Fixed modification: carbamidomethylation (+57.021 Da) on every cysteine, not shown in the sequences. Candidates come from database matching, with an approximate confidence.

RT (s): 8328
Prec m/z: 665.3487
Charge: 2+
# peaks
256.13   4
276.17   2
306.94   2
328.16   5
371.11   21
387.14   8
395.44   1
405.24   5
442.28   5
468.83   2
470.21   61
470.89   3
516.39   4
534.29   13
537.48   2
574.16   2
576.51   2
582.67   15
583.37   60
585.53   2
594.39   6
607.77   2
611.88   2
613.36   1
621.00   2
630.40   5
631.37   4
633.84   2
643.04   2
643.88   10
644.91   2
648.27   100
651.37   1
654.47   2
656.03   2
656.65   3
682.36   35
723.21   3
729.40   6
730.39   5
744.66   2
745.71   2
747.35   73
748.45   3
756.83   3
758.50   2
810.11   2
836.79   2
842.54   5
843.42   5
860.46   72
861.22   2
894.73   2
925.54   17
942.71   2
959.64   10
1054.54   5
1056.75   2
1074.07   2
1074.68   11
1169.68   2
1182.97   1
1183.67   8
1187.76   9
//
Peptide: [Carbamyl]-VLDVIVNEEEK, 90%
Matched intensity: 84%
Cleavages seen: 10 of 10
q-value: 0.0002
Species: Bacillus subtilis
Precursor neutral mass: 1328.683 Da
Interpreted peaks:
b2+	256.13
b3+	371.11
y3-H2O+	387.14
y3+	405.24
a4+	442.28
b4+	470.21
y4-H2O+	516.39
y4+	534.29
b5+	583.37
y10++	594.39
y5-H2O+	630.40
y5+	648.27
a6+	654.47
b6+	682.36
y6-H2O+	729.40
y6+	747.35
y6+ iso1	748.45
y7-H2O+	842.54
y7-NH3+	843.42
y7+	860.46
b8+	925.54
y8+	959.64
b9+	1054.54
y9+	1074.68
b10+	1183.67
y10+	1187.76

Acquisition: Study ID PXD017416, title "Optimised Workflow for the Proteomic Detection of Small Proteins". The sample comes from Bacillus subtilis subsp. subtilis str. 168. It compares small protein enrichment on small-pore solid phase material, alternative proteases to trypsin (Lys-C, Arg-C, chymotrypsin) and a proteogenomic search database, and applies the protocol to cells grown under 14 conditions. Conditions of this sample: strain: 168 trp+; material: cells; extract: Lys-C digest; method: LTQ Orbitrap Elite, CID. Cleaved with trypsin. Frag. method: CID. Fragment tolerance: 0.5 m/z.